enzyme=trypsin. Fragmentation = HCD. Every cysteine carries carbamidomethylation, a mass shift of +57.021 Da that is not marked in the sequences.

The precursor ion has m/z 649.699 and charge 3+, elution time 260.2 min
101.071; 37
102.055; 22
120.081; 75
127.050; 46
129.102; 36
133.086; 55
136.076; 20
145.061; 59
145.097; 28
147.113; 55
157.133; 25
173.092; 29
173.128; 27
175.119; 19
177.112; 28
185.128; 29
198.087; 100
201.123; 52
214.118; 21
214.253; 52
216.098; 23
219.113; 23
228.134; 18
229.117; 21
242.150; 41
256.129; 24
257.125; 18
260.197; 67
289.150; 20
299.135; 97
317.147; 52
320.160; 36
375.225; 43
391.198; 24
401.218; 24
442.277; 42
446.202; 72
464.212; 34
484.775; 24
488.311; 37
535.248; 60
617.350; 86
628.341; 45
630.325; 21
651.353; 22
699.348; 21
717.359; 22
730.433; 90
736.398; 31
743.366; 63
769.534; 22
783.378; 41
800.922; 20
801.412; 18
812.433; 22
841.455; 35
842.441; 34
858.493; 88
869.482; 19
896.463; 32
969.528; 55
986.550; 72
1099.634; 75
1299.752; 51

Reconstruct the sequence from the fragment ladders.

The precursor sits at m/z 649.699 with charge 3+, so the neutral mass is 1946.075 Da.

The y series is read from the C-terminus and starts from water plus a proton (19.018):
y1 147.113: +128.095 = K
y2 260.197: +113.084 = L/I
y3 375.225: +115.028 = D
y4 488.311: +113.086 = L/I
y5 617.350: +129.039 = E
y6 730.433: +113.083 = L/I
y7 858.493: +128.060 = Q
y8 986.550: +128.057 = Q
y9 1099.634: +113.084 = L/I
y11 1299.752: +200.118 = a gap (could be L/I + S, or T + V, in either order)
Taking the last y ion from MH+ leaves 647.33 = a gap that this step does not resolve

b series read N-terminus first; origin at a proton (1.007):
b? 145.061: +144.054 = a gap (could be G + S, in either order)
b? 216.098: +71.037 = A
b? 317.147: +101.049 = T
b? 464.212: +147.065 = F
b? 535.248: +71.036 = A

Across the two ladders, b 535.248 to the complement of y 1299.752: 113.09 = L/I

What the steps support is (144.054 Da)ATFAL(200.118 Da)LQQLELDLK; they leave the rest open. Mass does not tell L from I, so L stands for either.

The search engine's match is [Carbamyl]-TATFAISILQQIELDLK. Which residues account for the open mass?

[Carbamyl]-T weighs 144.053, for the gap of 144.054.
SI weighs 200.116, for the gap of 200.118.
The peptide's calculated mass is 1946.072 Da.

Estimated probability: 99%
Annotation:
147.113 → y1
260.197 → y2
375.225 → y3
488.311 → y4
617.350 → y5
730.433 → y6
858.493 → y7
986.550 → y8
1099.634 → y9
1299.752 → y11
145.061 → b1
216.098 → b2
317.147 → b3
464.212 → b4
535.248 → b5
129.102 → y1-H2O
969.528 → y8-NH3
484.775 → y8-H2O^2
198.087 → b2-H2O
299.135 → b3-H2O
446.202 → b4-H2O
630.325 → b6-H2O
717.359 → b7-H2O
289.150 → a3
145.097 → AT-CO internal
157.133 → AI-CO internal
173.092 → AT internal
173.128 → IS-CO internal
185.128 → AI internal
201.123 → IS internal
219.113 → FA internal
229.117 → LD internal
242.150 → LQ internal
257.125 → QQ internal
320.160 → ATF internal
391.198 → ATFA internal
101.071 → immonium Q
102.055 → immonium E
120.081 → immonium F